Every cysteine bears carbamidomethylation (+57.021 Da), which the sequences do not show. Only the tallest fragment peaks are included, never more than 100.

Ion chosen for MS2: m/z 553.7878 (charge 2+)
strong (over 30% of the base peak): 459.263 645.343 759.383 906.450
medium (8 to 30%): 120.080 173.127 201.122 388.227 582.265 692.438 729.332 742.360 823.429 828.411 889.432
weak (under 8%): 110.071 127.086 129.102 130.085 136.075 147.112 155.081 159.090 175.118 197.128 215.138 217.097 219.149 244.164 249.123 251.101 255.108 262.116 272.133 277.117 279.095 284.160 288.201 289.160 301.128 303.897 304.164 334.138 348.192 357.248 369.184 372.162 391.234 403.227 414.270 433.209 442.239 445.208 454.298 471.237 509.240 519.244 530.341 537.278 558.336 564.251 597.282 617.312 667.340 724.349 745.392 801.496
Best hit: SLFNWAVNR
Assignment confidence: confident
Modifications: none | Formula: C51H75N15O13 | Error: -5.3 ppm | Bond coverage: 7 of 8 | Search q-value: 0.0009 | Order not fixed by the main ion series: S1-L2
Ions assigned:
| m/z | ion |
|---|---|
| 906.450 | y7 |
| 759.383 | y6 |
| 645.343 | y5 |
| 459.263 | y4 |
| 173.127 | a2 |
| 889.432 | y7-17 |
| 742.360 | y6-17 |
| 120.080 | immonium F |
| 388.227 | y3 |
| 201.122 | b2 |
| 175.118 | y1 |
| 159.090 | immonium W |
| 262.116 | internal FN |
| 272.133 | y2-17 |
| 372.162 | internal NWA |
| 289.160 | y2 |
| 348.192 | b3 |
| 301.128 | internal NW |
| 445.208 | b4-17 |
| 442.239 | y4-17 |

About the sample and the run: Sample organism: Polytomella sp. SAG 198.80. The study asks which metabolic pathways let the non-photosynthetic green alga Polytomella sp. assimilate butyrate, a volatile fatty acid found in dark fermentation effluents. Cells were grown on acetate or butyrate at 1 gC/L, sampled in exponential phase and compared by label-free quantitative proteomics, with three biological replicates per carbon source. Recorded for this sample: strain: SAG 198.80; material: cells; medium: HAP medium with acetate (1 gC/L); time: exponential growth phase. The peptides come from proteins digested with trypsin. The instrument was Q Exactive HF.